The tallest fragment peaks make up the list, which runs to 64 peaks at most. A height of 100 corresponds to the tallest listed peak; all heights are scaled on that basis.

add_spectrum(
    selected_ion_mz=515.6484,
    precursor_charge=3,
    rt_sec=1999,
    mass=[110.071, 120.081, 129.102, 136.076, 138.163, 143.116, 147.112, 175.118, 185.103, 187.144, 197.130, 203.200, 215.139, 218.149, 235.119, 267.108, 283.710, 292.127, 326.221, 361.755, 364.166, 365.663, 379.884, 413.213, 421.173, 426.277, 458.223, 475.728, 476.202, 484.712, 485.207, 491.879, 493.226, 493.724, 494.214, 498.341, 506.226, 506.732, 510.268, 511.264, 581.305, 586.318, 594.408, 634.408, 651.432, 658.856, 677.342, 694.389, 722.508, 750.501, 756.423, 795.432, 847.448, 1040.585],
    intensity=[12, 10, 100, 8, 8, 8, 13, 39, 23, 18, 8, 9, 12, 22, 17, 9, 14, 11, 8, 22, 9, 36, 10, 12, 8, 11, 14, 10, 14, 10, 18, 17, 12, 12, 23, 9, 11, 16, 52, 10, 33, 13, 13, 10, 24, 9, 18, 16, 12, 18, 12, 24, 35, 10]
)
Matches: {"KRPVIGVTLAPHEK": 0.99}
Chemical formula: C70H121N21O18; Theoretical neutral mass: 1543.9198 Da; Error: +2.3 ppm; Share of listed intensity explained: 38%; Backbone bonds with an ion: 8 of 13; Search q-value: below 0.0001; Source protein: PNPLA domain-containing protein (BATR1942_10570, A0ABM5LYP4)
Annotated peaks: {"immonium H": 110.07, "y1-H2O": 129.10, "y1": 147.11, "b6^2": 326.22, "y3": 413.21, "b8^2": 426.28, "y4": 510.27, "y5": 581.31, "b5": 594.41, "b6-NH3": 634.41, "b6": 651.43, "y6": 694.39, "a7": 722.51, "b7": 750.50, "y7": 795.43}
Probably mixed in: TKEGVAIGLSEKDAK (3+, m/z 515.95): y2 218.15, b6 586.32, y6 677.34, b8 756.42, y8 847.45

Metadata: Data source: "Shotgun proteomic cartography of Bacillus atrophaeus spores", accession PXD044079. The sample was obtained from Bacillus atrophaeus ATCC 9372. Proteins were subjected to digestion with trypsin. Data acquired on Q Exactive HF.